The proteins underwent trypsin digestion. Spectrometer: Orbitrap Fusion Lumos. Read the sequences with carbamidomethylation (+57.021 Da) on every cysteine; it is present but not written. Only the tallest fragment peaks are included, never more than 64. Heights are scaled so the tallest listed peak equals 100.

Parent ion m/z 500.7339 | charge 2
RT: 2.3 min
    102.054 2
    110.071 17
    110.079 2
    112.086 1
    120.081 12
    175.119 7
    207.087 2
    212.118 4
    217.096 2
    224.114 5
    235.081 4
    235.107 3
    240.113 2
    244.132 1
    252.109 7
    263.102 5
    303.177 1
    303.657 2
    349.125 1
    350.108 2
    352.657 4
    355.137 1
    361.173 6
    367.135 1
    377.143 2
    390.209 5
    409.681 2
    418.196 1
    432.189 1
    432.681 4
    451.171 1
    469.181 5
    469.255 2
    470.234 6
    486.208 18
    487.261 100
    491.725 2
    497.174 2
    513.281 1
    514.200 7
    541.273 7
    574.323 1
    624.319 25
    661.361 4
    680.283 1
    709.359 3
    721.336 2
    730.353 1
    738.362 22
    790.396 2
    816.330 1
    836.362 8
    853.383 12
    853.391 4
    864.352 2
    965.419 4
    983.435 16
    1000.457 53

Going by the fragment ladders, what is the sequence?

Precursor m/z 500.7339, charge 2+, neutral mass 999.453 Da.

y ladder, read from the C-terminal end, beginning with water plus a proton (19.018):
y1 175.119: +156.101 = R
y2 303.177: +128.058 = Q
y3 390.209: +87.032 = S
y4 487.261: +97.052 = P
y5 624.319: +137.058 = H
y6 738.362: +114.043 = N
y7 853.391: +115.029 = D
From the final y ion to the full peptide (MH+): 147.07 = F

b series (read from the N-terminus; start 1.007, a proton):
b2 263.102: +262.095 = possibly D + F, or M + M
b3 377.143: +114.041 = N
b4 514.200: +137.057 = H

The peptide matched here is FDNHPSQR; its mass is calculated as 999.452 Da.

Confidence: confident
Fragment annotation: 110.071 H immonium | 112.086 R-NH3 immonium | 120.081 F immonium | 175.119 y1 | 224.114 internal NH-CO | 235.107 a2 | 244.132 y4++ | 252.109 internal NH | 263.102 b2 | 303.177 y2 | 303.657 y5-H2O++ | 361.173 y6-NH3++ | 367.135 internal DNH | 377.143 b3 | 390.209 y3 | 418.196 y7-H2O++ | 469.255 y4-H2O | 470.234 y4-NH3 | 486.208 a4 | 487.261 y4 | 491.725 precursor-H2O++ | 497.174 b4-NH3 | 514.200 b4 | 624.319 y5 | 680.283 b6-H2O | 721.336 y6-NH3 | 738.362 y6 | 836.362 y7-NH3 | 853.391 y7 | 1000.457 precursor